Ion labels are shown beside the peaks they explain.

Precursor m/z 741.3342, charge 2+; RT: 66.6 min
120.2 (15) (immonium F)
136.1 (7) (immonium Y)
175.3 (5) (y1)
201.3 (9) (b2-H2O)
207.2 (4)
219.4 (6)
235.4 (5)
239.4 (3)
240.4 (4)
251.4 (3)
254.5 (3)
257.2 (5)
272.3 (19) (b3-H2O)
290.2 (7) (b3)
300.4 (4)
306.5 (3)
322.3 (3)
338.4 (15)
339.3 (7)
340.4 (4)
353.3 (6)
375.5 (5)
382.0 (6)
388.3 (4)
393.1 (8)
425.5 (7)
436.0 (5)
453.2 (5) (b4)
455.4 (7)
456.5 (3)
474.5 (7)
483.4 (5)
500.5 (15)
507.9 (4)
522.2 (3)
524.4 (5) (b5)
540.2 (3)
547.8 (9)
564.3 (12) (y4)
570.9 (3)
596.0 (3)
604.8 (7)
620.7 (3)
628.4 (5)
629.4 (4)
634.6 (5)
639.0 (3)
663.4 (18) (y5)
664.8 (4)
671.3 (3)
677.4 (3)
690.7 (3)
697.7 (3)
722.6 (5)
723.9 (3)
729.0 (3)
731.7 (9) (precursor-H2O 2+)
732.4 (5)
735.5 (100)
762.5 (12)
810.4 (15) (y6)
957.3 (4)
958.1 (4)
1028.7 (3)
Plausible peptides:
- MSAYAFFVQTC[Carbamidomethyl]R via the M+1 peak - 0.90
Mods: carbamidomethylation on C11 | Elemental formula: C66H97N17O18S2 | Matched intensity: 26% | Cleavages seen: 7 of 11 | Protein match: High mobility group protein B3 (Hmgb3, O54879) | Residues: 13-24 | Species: Mus musculus | Order taken from the database: M1-A3, Q9-C11

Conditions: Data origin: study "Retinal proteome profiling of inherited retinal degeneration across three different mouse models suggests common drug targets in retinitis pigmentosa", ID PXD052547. Sampled organism(s): Mus musculus. Sample details: material: retina; genotype: RhoP23H/WT heterozygous; health: retinitis pigmentosa model (autosomal dominant). Protein cleavage by trypsin. Instrument used: Orbitrap Fusion Lumos. Fragmentation used: HCD. Expect fragment mass errors of up to 0.5 m/z.